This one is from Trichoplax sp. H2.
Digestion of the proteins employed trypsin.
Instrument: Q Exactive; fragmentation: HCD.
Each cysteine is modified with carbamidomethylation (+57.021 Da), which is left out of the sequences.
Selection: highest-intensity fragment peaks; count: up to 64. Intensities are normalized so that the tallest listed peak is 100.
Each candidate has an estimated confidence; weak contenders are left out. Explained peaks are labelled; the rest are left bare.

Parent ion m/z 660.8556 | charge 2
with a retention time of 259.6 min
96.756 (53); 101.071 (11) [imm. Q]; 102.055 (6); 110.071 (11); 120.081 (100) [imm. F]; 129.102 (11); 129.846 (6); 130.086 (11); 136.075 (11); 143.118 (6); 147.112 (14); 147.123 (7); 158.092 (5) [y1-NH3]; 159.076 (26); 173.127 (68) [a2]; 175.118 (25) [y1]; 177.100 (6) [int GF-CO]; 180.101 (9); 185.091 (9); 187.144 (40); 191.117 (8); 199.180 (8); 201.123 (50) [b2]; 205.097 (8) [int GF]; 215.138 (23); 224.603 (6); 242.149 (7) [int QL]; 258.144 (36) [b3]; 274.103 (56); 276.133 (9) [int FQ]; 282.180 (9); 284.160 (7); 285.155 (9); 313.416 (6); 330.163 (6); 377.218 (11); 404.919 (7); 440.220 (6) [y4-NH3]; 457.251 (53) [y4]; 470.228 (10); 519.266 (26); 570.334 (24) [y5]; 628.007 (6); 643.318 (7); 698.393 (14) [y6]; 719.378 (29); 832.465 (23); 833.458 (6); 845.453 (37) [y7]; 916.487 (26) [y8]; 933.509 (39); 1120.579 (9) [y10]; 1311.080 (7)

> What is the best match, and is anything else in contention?
#1 SLGFAFQLPNAR (confidence 0.99)

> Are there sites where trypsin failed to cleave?
No.